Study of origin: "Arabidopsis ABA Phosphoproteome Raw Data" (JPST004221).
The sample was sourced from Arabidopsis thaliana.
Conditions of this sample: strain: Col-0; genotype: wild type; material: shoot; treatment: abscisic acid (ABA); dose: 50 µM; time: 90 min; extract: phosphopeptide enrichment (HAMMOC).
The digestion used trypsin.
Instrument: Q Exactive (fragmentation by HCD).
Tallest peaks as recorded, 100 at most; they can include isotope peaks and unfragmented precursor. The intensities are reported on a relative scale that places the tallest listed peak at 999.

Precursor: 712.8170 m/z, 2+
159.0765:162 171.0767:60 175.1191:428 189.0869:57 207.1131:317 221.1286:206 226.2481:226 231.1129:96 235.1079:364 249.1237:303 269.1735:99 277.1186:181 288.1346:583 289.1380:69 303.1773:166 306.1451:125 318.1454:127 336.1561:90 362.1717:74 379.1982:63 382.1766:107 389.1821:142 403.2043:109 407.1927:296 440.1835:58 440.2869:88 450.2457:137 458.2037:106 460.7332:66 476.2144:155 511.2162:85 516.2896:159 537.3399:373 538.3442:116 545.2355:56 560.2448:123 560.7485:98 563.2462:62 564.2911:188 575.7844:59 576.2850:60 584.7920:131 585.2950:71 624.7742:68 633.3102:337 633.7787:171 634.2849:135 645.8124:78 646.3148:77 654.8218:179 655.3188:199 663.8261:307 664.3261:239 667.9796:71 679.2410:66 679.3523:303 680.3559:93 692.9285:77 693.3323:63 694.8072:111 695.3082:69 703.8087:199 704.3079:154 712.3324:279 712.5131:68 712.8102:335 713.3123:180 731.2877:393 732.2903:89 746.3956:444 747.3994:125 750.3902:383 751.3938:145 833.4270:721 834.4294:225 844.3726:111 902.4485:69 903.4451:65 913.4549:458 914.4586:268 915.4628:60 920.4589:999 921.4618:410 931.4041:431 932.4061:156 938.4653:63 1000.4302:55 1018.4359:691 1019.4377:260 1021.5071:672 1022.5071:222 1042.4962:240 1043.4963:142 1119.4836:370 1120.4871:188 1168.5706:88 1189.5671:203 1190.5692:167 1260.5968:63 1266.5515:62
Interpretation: ASFTSSLS(+79.97)NFQR - confident
Share of listed intensity explained: 66%; Measured neutral mass: 1423.619 Da; Residues the ladder does not order: A1-S2
Ions assigned:
mz,ion
159.0765,b2
171.0767,internal TS-H2O
175.1191,y1
189.0869,internal TS
221.1286,internal FT-CO
231.1129,internal FT-H2O
249.1237,internal FT
288.1346,b3-H2O
289.1380,b3-H2O M+1
303.1773,y2
306.1451,b3
318.1454,internal SFT-H2O
336.1561,internal SFT
379.1982,a4
389.1821,b4-H2O
407.1927,b4
450.2457,y3
460.7332,y8-H3PO4++
476.2144,b5-H2O
560.2448,y9++
560.7485,y9++ M+1
563.2462,b6-H2O
564.2911,y4
584.7920,y10-H3PO4++
585.2950,y10-H3PO4++ M+1
624.7742,y10-H2O++
633.3102,y5-H3PO4
633.7787,y10++
634.2849,y10++ M+1
663.8261,precursor-H3PO4++
664.3261,precursor-H3PO4++ M+1
703.8087,precursor-H2O++
704.3079,precursor-H2O++ M+1
712.8102,precursor++
713.3123,precursor++ M+1
731.2877,y5
732.2903,y5 M+1
746.3956,y6-H3PO4
747.3994,y6-H3PO4 M+1
833.4270,y7-H3PO4
834.4294,y7-H3PO4 M+1
844.3726,y6
920.4589,y8-H3PO4
921.4618,y8-H3PO4 M+1
931.4041,y7
932.4061,y7 M+1
1000.4302,y8-H2O
1018.4359,y8
1019.4377,y8 M+1
1021.5071,y9-H3PO4
1022.5071,y9-H3PO4 M+1
1119.4836,y9
1120.4871,y9 M+1
1168.5706,y10-H3PO4
1266.5515,y10
Further peaks fit a co-eluting peptide: YAFEYAYLNNR (2+, m/z 712.34): b2 235.1079, b3 382.1766, y3 403.2043, b4 511.2162, y4 516.2896, y5 679.3523, y6 750.3902, y7 913.4549, y8 1042.4962, y9 1189.5671, y10 1260.5968